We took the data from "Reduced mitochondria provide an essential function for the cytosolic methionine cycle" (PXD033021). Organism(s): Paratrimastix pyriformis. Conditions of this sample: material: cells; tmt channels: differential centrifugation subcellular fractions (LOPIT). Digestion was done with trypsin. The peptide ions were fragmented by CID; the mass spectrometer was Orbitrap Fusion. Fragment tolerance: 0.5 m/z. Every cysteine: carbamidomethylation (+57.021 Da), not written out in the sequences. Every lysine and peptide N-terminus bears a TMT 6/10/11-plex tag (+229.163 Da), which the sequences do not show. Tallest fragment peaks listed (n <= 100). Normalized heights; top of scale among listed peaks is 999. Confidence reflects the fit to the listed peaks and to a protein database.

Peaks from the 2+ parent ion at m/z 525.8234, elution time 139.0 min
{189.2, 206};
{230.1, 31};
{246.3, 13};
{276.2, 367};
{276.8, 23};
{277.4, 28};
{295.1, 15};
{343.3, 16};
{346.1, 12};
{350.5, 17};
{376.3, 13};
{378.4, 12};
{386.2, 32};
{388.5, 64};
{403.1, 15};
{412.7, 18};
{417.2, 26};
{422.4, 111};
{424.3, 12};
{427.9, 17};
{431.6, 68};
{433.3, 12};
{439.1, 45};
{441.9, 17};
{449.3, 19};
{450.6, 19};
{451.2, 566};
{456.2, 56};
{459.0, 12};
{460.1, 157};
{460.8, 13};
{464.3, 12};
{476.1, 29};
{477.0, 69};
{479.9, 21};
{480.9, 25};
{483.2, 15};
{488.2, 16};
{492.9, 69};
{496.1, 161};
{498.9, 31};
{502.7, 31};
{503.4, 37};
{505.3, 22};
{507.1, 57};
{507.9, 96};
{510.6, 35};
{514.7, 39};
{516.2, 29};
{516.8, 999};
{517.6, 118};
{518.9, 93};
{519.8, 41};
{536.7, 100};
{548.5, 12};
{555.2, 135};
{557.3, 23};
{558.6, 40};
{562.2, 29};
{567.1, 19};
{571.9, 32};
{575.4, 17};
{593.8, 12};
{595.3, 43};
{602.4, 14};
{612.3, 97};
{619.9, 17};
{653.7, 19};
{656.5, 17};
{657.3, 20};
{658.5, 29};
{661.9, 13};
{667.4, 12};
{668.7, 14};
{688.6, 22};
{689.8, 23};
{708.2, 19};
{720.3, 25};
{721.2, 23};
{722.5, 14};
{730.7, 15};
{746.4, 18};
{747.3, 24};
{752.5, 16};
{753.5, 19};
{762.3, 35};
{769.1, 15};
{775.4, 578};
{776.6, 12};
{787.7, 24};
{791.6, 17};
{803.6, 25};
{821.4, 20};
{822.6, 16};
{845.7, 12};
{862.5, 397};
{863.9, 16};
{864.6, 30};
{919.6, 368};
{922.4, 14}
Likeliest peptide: ILVGYSGL, almost certain
Molecular formula: C47[13C]4H84N9[15N]O13
Theoretical neutral mass: 1049.6324 Da
Precursor error: -0.1 ppm
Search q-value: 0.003
Protein: Proteasome subunit beta type-3 (PAPYR_2244, A0ABQ8UPX2)
Taxon: Paratrimastix pyriformis
Specificity: one end was not made by the enzyme
Order not fixed by the main ion series: I1-L2
Peak labels: 189.2: y2+, 276.2: y3+, 439.1: y4+, 456.2: b2+, 496.1: y5+, 516.8: precursor-H2O++, 555.2: b3+, 612.3: b4+, 775.4: b5+, 776.6: b5+ M+1, 862.5: b6+, 919.6: b7+